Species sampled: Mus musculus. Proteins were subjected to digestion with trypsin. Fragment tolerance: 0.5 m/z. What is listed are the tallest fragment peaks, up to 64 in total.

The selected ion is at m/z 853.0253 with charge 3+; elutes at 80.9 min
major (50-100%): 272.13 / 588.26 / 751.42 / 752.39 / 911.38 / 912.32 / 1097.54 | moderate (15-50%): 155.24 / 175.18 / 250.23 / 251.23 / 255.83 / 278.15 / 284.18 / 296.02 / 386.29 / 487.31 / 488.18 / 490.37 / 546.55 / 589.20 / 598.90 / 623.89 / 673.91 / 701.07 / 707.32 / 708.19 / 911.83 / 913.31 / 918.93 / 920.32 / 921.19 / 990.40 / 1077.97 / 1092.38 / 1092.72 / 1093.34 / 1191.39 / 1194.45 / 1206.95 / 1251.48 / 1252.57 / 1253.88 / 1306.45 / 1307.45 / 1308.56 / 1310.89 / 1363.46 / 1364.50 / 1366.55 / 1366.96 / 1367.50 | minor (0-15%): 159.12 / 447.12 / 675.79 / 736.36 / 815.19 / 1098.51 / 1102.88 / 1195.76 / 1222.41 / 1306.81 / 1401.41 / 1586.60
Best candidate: NYC[Carbamidomethyl]RNPDGDVN[Deamidated]GPWC[Carbamidomethyl]YTTNPR
Conf.: 98%
PTMs: carbamidomethylation on C3, deamidation on N11 and carbamidomethylation on C15 | Monoisotopic mass: 2556.0547 Da | Mass error: -0.2 ppm | Explained intensity: 59% | Protein match: Plasminogen (Plg, P20918) | Protein positions: 529-549 | Taxon: Mus musculus | Residues whose order the peaks leave open: R4-N5, P6-D7, G8-D9
Fragment matches: {"y7": 911.38, "y6": 751.42, "y5": 588.26, "y2": 272.13, "y8": 1097.54, "y6 isotope": 752.39, "y11": 1366.55, "b7": 920.32, "b5": 708.19, "b11": 1306.45, "b12 isotope": 1364.50, "b9": 1092.38, "b12": 1363.46, "y4": 487.31, "b2": 278.15, "y10": 1251.48, "y10 isotope": 1252.57, "y1": 175.18, "y5 isotope": 589.20, "b7 isotope": 921.19, "y9": 1194.45, "b10": 1191.39, "y3": 386.29, "y18+++": 707.32, "y4 isotope": 488.18, "y8 isotope": 1098.51, "y20++": 1222.41, "immonium W": 159.12}